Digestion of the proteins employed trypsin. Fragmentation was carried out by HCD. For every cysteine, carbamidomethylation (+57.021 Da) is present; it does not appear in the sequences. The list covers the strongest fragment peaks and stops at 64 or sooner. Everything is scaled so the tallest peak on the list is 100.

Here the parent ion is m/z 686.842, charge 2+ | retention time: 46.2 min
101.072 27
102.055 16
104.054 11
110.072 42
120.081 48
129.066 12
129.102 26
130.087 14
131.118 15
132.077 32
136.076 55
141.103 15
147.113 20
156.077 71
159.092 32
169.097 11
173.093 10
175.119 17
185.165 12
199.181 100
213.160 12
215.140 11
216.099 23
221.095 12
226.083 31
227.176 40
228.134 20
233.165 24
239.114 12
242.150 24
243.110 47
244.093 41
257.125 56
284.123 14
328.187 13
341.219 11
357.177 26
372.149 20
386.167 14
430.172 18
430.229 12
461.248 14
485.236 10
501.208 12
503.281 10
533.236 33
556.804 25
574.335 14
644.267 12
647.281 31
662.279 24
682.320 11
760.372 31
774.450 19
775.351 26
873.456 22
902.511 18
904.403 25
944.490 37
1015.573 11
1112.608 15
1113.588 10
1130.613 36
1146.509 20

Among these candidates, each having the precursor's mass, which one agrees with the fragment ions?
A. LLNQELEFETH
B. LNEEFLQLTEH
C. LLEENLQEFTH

LLNQELEFETH, option A. Matched b and y fragment ions: 9 for A, 4 for B and 5 for C.

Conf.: very strong
Fragment annotation: a2 199.181; y1 156.077; y2 257.125; imm. F 120.081; imm. H 110.072; b2 227.176; y4 533.236; imm. Q 101.072; y7 904.403; y5 662.279; y9 1146.509; internal-NQE 372.149; imm. E 102.055; y3 386.167; y2-H2O 239.114; y5-H2O 644.267; b3 341.219; internal-LNQE 485.236